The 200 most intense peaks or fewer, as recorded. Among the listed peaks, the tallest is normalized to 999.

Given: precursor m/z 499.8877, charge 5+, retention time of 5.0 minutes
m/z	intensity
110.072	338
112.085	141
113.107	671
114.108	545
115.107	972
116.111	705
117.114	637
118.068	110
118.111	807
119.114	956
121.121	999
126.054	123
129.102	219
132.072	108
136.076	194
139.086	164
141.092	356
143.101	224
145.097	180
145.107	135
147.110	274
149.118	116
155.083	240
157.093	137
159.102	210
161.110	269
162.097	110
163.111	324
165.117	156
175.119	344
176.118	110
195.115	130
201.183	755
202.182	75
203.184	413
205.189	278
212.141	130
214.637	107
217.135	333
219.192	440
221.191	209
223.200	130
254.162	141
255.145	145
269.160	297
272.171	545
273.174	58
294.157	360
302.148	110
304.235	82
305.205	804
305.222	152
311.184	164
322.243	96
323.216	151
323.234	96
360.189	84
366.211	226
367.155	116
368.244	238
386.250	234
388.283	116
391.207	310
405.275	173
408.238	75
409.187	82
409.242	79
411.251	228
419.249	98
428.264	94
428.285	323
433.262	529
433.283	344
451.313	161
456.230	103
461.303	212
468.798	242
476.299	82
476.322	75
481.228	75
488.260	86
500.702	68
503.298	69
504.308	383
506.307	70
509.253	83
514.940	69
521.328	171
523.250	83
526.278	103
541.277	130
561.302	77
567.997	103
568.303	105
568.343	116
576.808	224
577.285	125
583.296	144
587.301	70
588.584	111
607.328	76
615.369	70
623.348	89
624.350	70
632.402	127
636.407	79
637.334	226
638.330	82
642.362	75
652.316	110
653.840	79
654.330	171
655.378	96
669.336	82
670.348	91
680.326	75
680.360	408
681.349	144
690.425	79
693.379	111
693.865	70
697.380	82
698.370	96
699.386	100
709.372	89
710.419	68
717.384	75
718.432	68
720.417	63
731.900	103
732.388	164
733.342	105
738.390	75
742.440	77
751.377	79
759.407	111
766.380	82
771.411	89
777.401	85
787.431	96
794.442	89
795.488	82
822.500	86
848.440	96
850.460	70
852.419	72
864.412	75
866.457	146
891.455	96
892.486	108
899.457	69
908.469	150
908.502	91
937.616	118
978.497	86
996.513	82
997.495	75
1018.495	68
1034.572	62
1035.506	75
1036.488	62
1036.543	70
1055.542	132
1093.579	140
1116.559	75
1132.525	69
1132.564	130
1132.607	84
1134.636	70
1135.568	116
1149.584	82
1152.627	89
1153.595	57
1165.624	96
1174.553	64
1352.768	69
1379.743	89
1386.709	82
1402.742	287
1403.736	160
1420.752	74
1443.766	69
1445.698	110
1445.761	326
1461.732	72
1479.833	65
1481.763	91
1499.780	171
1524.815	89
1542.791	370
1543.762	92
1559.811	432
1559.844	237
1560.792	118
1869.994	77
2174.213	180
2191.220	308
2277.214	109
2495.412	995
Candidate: [iTRAQ8plex]-QAK[iTRAQ8plex]PPGRPFGGPPGDRPR (99%)
Mods: an iTRAQ 8-plex tag on the N-terminus and an iTRAQ 8-plex tag on K3 | Error: -4.4 ppm | Backbone bonds with an ion: 12 of 17 | Precursor neutral mass: 2494.402 Da | Order not fixed by the main ion series: P5-R7, P13-D15
Ion assignments: 175.119 = y1+ +R, 272.171 = y2+ +P, 428.264 = y3+ +R, 214.637 = y3++, 697.380 = y6+ +PGD, 908.469 = y9+ +GGP, 1055.542 = y10+ +F, 576.808 = y11++ +P, 731.900 = y14++ +PGR, 488.260 = y14+++, 1559.811 = y15+ +P, 433.262 = b1+ +[iTRAQ8plex]-Q, 504.308 = b2+ +A, 567.997 = b11+++, 1034.572 = b15++, 254.162 = y2-H2O+, 255.145 = y2-NH3+, 411.251 = y3-NH3+, 526.278 = y4-NH3+, 583.296 = y5-NH3+, 680.360 = y6-NH3+, 777.401 = y7-NH3+, 891.455 = y9-NH3+, 1135.568 = y11-NH3+, 1445.761 = y14-NH3+, 1542.791 = y15-NH3+, 771.411 = y15-H2O++, 1152.627 = b17-NH3++, 405.275 = a1+, 476.322 = a2+, 2495.412 = prec+, 302.148 = internal-PFG, 311.184 = internal-PGR, 408.238 = internal-PPGR, 112.085 = R-NH3 immonium, 113.107 = reporter, 114.108 = reporter, 115.107 = reporter, 116.111 = reporter, 117.114 = reporter, 118.111 = reporter, 119.114 = reporter, 121.121 = reporter, 273.174 = y2+ isotope

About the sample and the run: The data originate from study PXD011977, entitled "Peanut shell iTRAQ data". Organism: Arachis hypogaea. Recorded for this sample: run type: fraction series; material: shell; extract: high-pH reversed-phase peptide fraction; itraq channels: mixed treatment conditions. Peptides were produced with trypsin as the protease. The spectra were recorded on TripleTOF 5600.